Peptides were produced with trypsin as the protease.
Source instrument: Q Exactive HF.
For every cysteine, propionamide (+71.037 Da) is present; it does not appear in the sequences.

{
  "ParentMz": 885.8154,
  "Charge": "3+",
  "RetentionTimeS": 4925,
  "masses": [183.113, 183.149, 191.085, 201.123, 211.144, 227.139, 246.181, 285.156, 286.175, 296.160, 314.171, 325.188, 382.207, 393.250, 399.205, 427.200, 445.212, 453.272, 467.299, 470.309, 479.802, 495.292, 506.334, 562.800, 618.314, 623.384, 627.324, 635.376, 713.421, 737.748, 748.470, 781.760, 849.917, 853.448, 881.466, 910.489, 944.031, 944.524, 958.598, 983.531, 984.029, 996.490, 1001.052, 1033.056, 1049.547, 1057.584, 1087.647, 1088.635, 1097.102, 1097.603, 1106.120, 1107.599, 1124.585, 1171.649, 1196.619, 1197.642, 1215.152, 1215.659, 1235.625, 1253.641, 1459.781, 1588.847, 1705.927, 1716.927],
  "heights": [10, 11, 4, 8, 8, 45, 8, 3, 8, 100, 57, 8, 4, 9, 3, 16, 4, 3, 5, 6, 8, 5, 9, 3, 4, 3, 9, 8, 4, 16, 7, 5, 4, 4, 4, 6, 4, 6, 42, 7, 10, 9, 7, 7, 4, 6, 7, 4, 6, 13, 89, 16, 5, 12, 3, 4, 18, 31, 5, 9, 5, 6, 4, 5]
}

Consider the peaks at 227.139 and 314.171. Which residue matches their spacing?
Taking the difference yields 87.032, in agreement with serine (S), residue mass 87.032.

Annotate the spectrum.
183.113 (LS-H2O internal); 183.149 (PL-CO internal); 201.123 (LS internal); 211.144 (PL internal); 227.139 (b2); 246.181 (y2); 285.156 (LNG internal); 286.175 (a3); 296.160 (b3-H2O); 314.171 (b3); 325.188 (PLN internal); 382.207 (PLNG internal); 393.250 (y3); 427.200 (b4-H2O); 445.212 (b4); 453.272 (EPII internal); 479.802 (y8++); 495.292 (PLNGL internal); 506.334 (y4); 623.384 (PLNGLK internal); 635.376 (y5); 713.421 (PIIELF internal); 748.470 (y6); 944.031 (y16++); 958.598 (y8); 1001.052 (y17++); 1057.584 (y18++); 1087.647 (y9); 1097.102 (y19-H2O++); 1097.603 (y19-NH3++); 1106.120 (y19++); 1171.649 (y20++); 1196.619 (b11); 1215.152 (y21++); 1215.659 (y21++ iso1); 1588.847 (y13); 1716.927 (y14)

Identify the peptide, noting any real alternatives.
{"(ac)-ALSMPLNGLKEEDKEPIIELFVK": "almost certain, 99%"}

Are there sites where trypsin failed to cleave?
Missed after K10 and K14; count 2.

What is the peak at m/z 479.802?
The signal at m/z 479.802 is annotated y8++: the last 8 residues (PIIELFVK), charge 2+.

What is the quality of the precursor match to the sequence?
Theory gives m/z 885.8153; the error is then +0.1 ppm.